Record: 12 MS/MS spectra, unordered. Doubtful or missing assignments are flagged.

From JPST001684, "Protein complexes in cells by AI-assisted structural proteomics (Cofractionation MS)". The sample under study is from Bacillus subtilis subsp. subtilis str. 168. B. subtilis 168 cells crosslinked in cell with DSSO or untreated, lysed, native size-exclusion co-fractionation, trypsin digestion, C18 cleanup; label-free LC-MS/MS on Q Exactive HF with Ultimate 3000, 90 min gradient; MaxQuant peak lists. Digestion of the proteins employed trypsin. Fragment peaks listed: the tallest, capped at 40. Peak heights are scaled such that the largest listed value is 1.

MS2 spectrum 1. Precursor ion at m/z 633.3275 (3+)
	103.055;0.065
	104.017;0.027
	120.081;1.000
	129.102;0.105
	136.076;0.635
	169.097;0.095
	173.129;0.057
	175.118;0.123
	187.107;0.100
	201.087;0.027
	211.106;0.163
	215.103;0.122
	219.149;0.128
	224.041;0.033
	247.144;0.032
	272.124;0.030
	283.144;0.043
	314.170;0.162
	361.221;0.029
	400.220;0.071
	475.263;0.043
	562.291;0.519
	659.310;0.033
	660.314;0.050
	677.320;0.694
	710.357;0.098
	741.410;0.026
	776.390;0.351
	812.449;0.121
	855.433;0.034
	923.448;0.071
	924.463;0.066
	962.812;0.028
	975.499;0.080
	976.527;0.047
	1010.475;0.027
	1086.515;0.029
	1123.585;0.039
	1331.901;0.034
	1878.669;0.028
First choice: VDVVKGE[+14.0157]AYFVDSNSVR
How sure: good
Organism: Bacillus subtilis
Observed mass: 1896.961 Da
Fragment ions: 175.118 is y1, 361.221 is y3, 475.263 is y4, 562.291 is y5, 677.320 is y6, 776.390 is y7, 923.448 is y8, 1086.515 is y9, 215.103 is b2, 314.170 is b3, 741.410 is b7, 812.449 is b8, 975.499 is b9, 659.310 is y6-H2O, 187.107 is a2, 201.087 is int GE[+14.0157], 219.149 is int FV-CO, 247.144 is int FV, 272.124 is int GE[+14.0157]A, 400.220 is int KGE[+14.0157]A, 120.081 is imm. F, 136.076 is imm. Y

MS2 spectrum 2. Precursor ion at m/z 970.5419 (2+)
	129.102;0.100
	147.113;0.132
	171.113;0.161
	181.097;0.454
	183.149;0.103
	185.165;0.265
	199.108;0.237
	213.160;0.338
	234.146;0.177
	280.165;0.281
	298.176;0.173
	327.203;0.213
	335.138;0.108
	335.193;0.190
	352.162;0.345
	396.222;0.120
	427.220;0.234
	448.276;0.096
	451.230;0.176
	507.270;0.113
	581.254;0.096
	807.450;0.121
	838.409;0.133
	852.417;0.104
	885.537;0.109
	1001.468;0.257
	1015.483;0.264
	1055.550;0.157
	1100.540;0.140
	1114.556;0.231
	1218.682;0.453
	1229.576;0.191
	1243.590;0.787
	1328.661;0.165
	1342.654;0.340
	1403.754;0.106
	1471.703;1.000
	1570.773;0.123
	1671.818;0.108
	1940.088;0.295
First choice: IVNPLGQPVDGLGPILTSK and a sodium ion in place of a proton (+21.982 Da), position not fixed by the fragments
How sure: good
Organism: Bacillus subtilis
Observed mass: 1939.069 Da
Fragment ions: 147.113 is y1, 234.146 is y2, 335.193 is y3, 448.276 is y4, 885.537 is y9, 1218.682 is y12, 1403.754 is y14, 807.450 is y16++, 213.160 is b2, 327.203 is b3, 1055.550 is b10, 129.102 is y1-H2O, 185.165 is a2, 1940.088 is parent

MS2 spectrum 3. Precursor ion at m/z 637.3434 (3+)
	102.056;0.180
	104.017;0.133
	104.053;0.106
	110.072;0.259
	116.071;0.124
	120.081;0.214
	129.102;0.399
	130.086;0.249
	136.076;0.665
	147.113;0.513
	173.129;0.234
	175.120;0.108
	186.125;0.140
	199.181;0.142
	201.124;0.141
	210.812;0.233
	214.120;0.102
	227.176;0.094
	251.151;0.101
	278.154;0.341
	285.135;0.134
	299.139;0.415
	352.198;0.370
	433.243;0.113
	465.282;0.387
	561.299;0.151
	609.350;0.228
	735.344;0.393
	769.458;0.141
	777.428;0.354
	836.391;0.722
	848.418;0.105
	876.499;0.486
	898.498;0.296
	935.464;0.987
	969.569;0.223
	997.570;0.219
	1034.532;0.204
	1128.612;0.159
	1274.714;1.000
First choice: ITHLPTNVVVTC[+71.0371]QTE[+14.0157]R[+14.0157]
How sure: tentative
Observed mass: 1909.008 Da
Fragment ions: 433.243 is y3, 561.299 is y4, 735.344 is y5, 836.391 is y6, 935.464 is y7, 1034.532 is y8, 352.198 is b3, 465.282 is b4, 777.428 is b7, 876.499 is b8, 110.072 is imm. H

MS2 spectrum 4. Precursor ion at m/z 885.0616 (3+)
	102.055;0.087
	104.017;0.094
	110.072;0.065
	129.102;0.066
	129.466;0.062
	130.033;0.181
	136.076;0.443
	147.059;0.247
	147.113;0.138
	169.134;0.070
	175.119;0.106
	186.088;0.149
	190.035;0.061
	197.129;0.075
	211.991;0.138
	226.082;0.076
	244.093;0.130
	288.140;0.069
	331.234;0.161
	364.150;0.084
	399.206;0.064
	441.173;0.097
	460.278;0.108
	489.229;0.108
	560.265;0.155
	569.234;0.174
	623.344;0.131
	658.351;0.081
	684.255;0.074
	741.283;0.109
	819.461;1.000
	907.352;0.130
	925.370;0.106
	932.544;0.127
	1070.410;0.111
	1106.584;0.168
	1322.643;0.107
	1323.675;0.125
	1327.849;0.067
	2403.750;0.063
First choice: SSHEQN[+0.9840]GPSYNESEC[+71.0371]LPVYEAIK
How sure: good
Organism: Bacillus subtilis
Observed mass: 2652.163 Da
Fragment ions: 147.113 is y1, 331.234 is y3, 460.278 is y4, 623.344 is y5, 819.461 is y7, 932.544 is y8, 1106.584 is y9, 1322.643 is y11, 441.173 is b4, 569.234 is b5, 684.255 is b6, 741.283 is b7, 925.370 is b9, 129.102 is y1-H2O, 907.352 is b9-H2O, 1070.410 is b10-H2O, 169.134 is int PV-CO, 197.129 is int PV, 244.093 is int QN[+0.9840], 288.140 is int C[+71.0371]L, 364.150 is int YEA, 102.055 is imm. E, 110.072 is imm. H, 136.076 is imm. Y

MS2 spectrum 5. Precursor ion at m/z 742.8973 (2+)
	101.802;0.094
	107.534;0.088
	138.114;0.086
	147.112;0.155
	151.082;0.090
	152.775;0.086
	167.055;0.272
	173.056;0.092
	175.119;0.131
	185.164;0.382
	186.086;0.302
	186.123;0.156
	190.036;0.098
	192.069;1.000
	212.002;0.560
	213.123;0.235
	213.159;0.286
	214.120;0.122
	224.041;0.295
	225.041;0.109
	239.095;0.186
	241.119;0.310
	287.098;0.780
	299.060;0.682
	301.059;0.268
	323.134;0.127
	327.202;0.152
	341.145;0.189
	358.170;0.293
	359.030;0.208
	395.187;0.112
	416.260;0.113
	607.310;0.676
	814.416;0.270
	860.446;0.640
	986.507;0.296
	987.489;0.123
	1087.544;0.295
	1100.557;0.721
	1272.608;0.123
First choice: IVNATGPW[+15.9949]VDQLR
How sure: tentative
Also possible: IVNATGP[+15.9949]WVDQLR (speculative)
The site of the modification is ambiguous.
Observed mass: 1483.780 Da
Fragment ions under the best match: 175.119 is y1, 416.260 is y3, 986.507 is y8, 1087.544 is y9, 1272.608 is y11, 213.159 is b2, 327.202 is b3, 814.416 is y6-H2O, 185.164 is a2

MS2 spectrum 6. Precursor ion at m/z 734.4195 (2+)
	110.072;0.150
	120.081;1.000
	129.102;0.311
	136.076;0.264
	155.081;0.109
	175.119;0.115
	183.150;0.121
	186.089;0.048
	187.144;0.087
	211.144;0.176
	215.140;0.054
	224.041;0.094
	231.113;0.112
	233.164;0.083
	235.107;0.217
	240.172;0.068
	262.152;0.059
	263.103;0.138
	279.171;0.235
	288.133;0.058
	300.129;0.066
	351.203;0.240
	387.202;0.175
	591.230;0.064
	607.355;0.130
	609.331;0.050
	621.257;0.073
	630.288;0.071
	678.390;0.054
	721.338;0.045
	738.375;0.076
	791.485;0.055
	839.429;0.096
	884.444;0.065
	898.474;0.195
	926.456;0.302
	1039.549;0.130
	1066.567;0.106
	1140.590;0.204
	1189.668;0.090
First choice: LTALHAALVNGGAFL
How sure: fair
Observed mass: 1466.824 Da
Fragment ions: 279.171 is y2, 215.140 is b2, 607.355 is b6, 678.390 is b7, 791.485 is b8, 1189.668 is b13, 187.144 is a2, 186.089 is int GGA, 300.129 is int NGGA, 110.072 is imm. H, 120.081 is imm. F

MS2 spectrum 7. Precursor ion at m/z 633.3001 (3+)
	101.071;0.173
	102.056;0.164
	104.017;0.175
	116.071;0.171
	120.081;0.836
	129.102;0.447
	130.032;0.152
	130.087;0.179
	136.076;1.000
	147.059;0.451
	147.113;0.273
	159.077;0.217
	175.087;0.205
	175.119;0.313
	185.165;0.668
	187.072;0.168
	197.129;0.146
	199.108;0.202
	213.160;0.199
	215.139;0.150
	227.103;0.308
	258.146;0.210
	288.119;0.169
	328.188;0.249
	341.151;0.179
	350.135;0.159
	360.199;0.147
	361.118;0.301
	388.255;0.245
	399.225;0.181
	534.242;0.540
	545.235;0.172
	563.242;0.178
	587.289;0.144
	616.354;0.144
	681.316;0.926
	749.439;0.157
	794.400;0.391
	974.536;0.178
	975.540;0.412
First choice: unassigned
Observed mass: 1896.878 Da

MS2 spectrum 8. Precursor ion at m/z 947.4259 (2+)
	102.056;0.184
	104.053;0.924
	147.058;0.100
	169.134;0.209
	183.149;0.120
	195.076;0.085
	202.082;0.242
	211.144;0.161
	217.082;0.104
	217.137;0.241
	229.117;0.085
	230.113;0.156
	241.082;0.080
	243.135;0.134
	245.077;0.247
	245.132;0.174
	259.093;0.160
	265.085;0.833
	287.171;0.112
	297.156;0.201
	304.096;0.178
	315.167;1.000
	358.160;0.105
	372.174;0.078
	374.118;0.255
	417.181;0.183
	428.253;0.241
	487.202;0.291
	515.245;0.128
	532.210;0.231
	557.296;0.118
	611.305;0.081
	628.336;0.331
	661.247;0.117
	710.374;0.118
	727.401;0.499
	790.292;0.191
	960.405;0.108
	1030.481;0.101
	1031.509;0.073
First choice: NSLIEAVC[+71.0371]ELDEELMD
How sure: good
Organism: Bacillus subtilis
Observed mass: 1892.837 Da
Fragment ions: 265.085 is y2, 202.082 is b2, 315.167 is b3, 428.253 is b4, 557.296 is b5, 628.336 is b6, 727.401 is b7, 1030.481 is b9, 297.156 is b3-H2O, 611.305 is b6-NH3, 710.374 is b7-NH3, 287.171 is a3, 217.082 is int DE-CO, 217.137 is int LM-CO, 229.117 is int LD, 241.082 is int EE-H2O, 243.135 is int IE, 245.077 is int DE, 245.132 is int LM, 259.093 is int EE, 304.096 is int C[+71.0371]E, 358.160 is int ELD, 374.118 is int DEE, 417.181 is int C[+71.0371]EL, 487.202 is int ELDE, 532.210 is int C[+71.0371]ELD, 102.056 is imm. E, 104.053 is imm. M

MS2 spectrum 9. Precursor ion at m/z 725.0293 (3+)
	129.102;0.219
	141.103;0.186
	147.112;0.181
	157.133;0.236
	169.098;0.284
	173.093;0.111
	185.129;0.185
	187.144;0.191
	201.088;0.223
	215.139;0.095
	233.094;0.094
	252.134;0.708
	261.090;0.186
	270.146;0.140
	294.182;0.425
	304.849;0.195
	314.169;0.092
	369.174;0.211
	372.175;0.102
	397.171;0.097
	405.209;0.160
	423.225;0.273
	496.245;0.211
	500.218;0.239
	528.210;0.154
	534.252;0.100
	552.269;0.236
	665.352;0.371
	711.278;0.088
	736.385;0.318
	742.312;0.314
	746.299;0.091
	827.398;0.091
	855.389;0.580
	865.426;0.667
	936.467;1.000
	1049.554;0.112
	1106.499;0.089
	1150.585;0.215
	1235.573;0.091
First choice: MEN[-17.0265]GIVDLPATLAEALEEFK
How sure: fair
Observed mass: 2172.066 Da
Fragment ions: 147.112 is y1, 294.182 is y2, 423.225 is y3, 552.269 is y4, 665.352 is y5, 736.385 is y6, 865.426 is y7, 936.467 is y8, 1049.554 is y9, 1150.585 is y10, 261.090 is b2, 528.210 is b5, 742.312 is b7, 855.389 is b8, 129.102 is y1-H2O, 405.209 is y3-H2O, 534.252 is y4-H2O, 1106.499 is b11-H2O, 233.094 is a2, 500.218 is a5, 827.398 is a8, 141.103 is int PA-CO, 157.133 is int LA-CO, 169.098 is int PA, 173.093 is int AT, 185.129 is int LA, 187.144 is int TL-CO, 201.088 is int AE, 215.139 is int TL, 252.134 is int PAT-H2O, 270.146 is int PAT, 314.169 is int LAE, 372.175 is int LEE, 397.171 is int EN[-17.0265]GI

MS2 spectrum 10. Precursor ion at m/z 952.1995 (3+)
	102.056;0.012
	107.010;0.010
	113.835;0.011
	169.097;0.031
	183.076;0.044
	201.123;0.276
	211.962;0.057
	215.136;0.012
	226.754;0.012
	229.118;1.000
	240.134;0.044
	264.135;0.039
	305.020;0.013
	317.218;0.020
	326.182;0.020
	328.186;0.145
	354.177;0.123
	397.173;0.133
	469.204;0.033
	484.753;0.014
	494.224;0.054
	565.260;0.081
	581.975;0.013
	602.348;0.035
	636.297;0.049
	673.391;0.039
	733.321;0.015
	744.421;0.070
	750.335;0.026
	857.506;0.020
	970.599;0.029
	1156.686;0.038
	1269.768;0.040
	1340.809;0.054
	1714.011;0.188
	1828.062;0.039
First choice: VEVRSVDPAAN[+0.9840]PYLALSVLLAAGLDGIK isolated at M+2
How sure: good
Also possible: VEVRSVDPAANPYLALSVLLAAGLDGIK isolated at M+3 (speculative)
A deamidated peptide is hard to tell from a heavier isotope of the unmodified one.
Organism: Bacillus subtilis
Observed mass: 2853.577 Da (M+2 peak)
Fragment ions under the best match: 317.218 is y3, 602.348 is y6, 673.391 is y7, 744.421 is y8, 857.506 is y9, 970.599 is y10, 1156.686 is y12, 1269.768 is y13, 1340.809 is y14, 1714.011 is y17, 229.118 is b2, 328.186 is b3, 201.123 is a2, 169.097 is int PA, 240.134 is int PAA, 102.056 is imm. E

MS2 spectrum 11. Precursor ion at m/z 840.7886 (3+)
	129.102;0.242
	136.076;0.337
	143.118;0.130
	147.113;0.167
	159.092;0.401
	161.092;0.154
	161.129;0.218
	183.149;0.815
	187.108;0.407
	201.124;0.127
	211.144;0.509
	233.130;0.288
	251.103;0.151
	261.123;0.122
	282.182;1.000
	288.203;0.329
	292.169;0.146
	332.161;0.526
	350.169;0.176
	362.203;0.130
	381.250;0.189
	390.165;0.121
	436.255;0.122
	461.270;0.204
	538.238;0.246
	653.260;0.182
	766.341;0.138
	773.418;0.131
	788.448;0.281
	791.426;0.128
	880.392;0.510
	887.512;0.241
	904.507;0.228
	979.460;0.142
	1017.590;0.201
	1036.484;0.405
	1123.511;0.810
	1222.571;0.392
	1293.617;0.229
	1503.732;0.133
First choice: no confident match
Observed mass: 2519.344 Da

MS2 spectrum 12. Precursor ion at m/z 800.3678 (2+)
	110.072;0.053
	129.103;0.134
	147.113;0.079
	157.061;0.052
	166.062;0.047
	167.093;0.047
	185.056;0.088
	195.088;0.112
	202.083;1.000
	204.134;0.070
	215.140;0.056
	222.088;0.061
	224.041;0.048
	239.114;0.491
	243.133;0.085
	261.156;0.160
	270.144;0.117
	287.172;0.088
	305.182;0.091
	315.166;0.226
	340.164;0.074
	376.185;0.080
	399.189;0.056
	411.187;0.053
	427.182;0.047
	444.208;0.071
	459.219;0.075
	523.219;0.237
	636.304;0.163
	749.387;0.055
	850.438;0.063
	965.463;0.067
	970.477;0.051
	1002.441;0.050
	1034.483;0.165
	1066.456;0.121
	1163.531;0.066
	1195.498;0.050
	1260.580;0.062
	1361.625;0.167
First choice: THTMEN[-17.0265]GGIELETGK
How sure: speculative
Observed mass: 1598.721 Da
Fragment ions: 147.113 is y1, 204.134 is y2, 305.182 is y3, 1260.580 is y12, 1361.625 is y13, 239.114 is b2, 340.164 is b3, 129.103 is y1-H2O, 287.172 is y3-H2O, 110.072 is imm. H